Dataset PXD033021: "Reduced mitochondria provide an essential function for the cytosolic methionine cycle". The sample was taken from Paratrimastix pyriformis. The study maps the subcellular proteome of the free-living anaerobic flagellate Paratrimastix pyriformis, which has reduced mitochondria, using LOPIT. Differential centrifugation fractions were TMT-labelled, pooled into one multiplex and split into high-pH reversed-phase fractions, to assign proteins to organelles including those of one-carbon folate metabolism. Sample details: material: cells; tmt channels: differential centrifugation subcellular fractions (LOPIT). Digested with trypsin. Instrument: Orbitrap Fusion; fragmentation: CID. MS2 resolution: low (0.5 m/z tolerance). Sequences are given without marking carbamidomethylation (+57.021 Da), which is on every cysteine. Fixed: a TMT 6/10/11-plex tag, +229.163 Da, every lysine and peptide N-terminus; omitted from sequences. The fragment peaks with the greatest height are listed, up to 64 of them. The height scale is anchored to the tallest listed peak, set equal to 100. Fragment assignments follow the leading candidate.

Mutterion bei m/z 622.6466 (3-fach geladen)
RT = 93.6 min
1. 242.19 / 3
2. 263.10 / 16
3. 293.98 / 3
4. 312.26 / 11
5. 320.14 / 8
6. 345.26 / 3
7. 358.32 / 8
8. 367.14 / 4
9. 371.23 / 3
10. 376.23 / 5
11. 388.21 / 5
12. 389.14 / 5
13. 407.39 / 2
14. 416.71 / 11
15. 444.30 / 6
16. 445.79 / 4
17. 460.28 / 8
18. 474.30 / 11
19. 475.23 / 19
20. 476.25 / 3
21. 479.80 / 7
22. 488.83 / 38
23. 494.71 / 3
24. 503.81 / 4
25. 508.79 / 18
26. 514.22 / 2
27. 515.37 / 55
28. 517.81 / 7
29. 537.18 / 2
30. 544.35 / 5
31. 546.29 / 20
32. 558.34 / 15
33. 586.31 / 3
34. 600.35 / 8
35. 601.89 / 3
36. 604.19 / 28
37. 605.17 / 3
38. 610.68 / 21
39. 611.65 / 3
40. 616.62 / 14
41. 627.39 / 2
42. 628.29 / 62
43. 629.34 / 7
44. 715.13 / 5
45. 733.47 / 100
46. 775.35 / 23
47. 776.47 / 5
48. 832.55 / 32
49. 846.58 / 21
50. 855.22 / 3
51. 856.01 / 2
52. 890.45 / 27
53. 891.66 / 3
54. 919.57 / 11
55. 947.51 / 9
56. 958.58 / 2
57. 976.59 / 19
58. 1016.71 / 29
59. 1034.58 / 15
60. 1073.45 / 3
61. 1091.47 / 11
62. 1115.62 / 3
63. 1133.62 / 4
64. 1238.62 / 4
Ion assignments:
y2 +HR	312.26
y3 +Y	475.23
y4 +E	604.19
y5 +E	733.47
y5++	367.14
y6 +V	832.55
y6++	416.71
y7 +S	919.57
y7++	460.28
y8 +G	976.59
y8++	488.83
y9 +D	1091.47
y9++	546.29
y10 +F	1238.62
b1 +D	345.26
b2 +V	444.30
b3 +A	515.37
b4 +I	628.29
b5 +F	775.35
b6 +D	890.45
b7 +G	947.51
b7++	474.30
b8 +S	1034.58
b8++	517.81
b9 +V	1133.62
b13++	846.58
y4-H2O	586.31
y9-H2O	1073.45
b8-H2O++	508.79
b9-H2O	1115.62
b9-H2O++	558.34
parent-H2O+++	616.62
y3 isotope	476.25
y4 isotope	605.17
b4 isotope	629.34
b5 isotope	776.47
Best hit: DVAIFDGSVEEYHR
Chance of being right: 99%
Calculated mass: 1864.9158 Da
Intensity explained: 79%
Bonds covered: 13 of 13
Protein: phosphoenolpyruvate carboxykinase (GTP) (PAPYR_1883, A0ABQ8UUK3)
Organism: Paratrimastix pyriformis
Observed mass: 1864.918 Da
Residues the ladder does not order: none